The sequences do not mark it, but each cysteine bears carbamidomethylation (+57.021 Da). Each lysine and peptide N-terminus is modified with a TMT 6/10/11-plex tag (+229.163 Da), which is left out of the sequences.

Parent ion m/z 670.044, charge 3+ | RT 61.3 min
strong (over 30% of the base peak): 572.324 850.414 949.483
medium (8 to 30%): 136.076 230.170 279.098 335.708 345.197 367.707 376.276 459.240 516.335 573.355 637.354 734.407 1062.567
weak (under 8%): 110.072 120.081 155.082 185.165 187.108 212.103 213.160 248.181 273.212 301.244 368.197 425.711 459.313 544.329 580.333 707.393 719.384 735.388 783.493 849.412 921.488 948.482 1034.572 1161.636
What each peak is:
y1: 376.276
y3: 580.333
y4: 637.354
y5: 734.407
y5²⁺: 367.707
b1: 345.197
b2: 459.240
b3: 572.324
b4: 735.388
b5: 850.414
b6: 949.483
b7: 1062.567
b8: 1161.636
y2-CH4SO: 459.313
y3-CH4SO: 516.335
y4-CH4SO: 573.355
y5-CH4SO²⁺: 335.708
y6-CH4SO: 783.493
a3: 544.329
a4: 707.393
a6: 921.488
a7: 1034.572
int. PG: 155.082
int. VL-CO: 185.165
int. PGG: 212.103
int. VL: 213.160
int. YD: 279.098
immonium Y: 136.076
whole tag: 230.170
Assignment: N(+0.98)NIYDVLVIPGGM(+15.99)K, probability 95%
Modified residues: deamidation on N1 and oxidation on M13
Elemental formula: C85[13C]8H152N18[15N]2O26S
Monoisotopic mass: 2007.1116 Da
Protein match: Protein DJ-1 (PF3D7_0627500, C6KTB1)
Location: 64-77
Precursor neutral mass: 2007.110 Da

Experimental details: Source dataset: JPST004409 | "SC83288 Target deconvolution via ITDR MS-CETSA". Sample organism: Plasmodium falciparum. Recorded for this sample: run type: fraction series; material: live cells; treatment: SC83288 dose series and vehicle (DMSO); thermal challenge temperature: 37 °C; TMT channels: 10-point SC83288 concentration range and DMSO; fraction: 8. Digestion enzyme: trypsin. Fragmentation by HCD; spectra measured on Q Exactive.